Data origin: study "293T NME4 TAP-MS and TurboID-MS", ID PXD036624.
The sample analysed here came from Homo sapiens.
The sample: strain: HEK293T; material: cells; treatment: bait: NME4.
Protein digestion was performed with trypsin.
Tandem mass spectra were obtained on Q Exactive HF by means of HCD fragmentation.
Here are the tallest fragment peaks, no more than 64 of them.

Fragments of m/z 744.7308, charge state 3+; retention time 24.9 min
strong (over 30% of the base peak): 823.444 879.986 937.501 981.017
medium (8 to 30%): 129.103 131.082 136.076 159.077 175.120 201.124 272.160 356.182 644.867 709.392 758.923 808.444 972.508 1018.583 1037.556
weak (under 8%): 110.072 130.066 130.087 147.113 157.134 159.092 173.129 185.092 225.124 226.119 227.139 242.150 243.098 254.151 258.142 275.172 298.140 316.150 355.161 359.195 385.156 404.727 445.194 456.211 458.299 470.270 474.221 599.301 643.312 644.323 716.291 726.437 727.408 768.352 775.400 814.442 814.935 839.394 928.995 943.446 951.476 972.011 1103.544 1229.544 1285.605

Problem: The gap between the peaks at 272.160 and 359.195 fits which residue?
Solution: The spacing of 87.035 matches serine (S), whose residue mass is 87.032.

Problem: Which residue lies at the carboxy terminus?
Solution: Arginine (R)

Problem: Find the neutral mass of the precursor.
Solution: 2231.171 Da, i.e. (m/z − 1.00728) × 3.

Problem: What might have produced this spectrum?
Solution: SAISDIEVENRPLPGHTQLR
Assignment confidence: secure, 99%

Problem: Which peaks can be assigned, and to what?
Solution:
- Imm-H, 110.072
- a2, 131.082
- b2, 159.077
- IS-28 internal, 173.129
- y1, 175.120
- IS internal, 201.124
- QL internal, 242.150
- b3-18, 254.151
- b3, 272.160
- ISD-18 internal, 298.140
- ISD internal, 316.150
- b4, 359.195
- y7^2, 404.727
- SDIE internal, 445.194
- b5-18, 456.211
- b5, 474.221
- y11^2, 644.867
- y12^2, 709.392
- y13^2, 758.923
- y7, 808.444
- y14-18^2, 814.442
- y14-17^2, 814.935
- y14^2, 823.444
- y15^2, 879.986
- y16-17^2, 928.995
- y16^2, 937.501
- y17-18^2, 972.011
- y17-17^2, 972.508
- y17^2, 981.017
- y9, 1018.583
- y18^2, 1037.556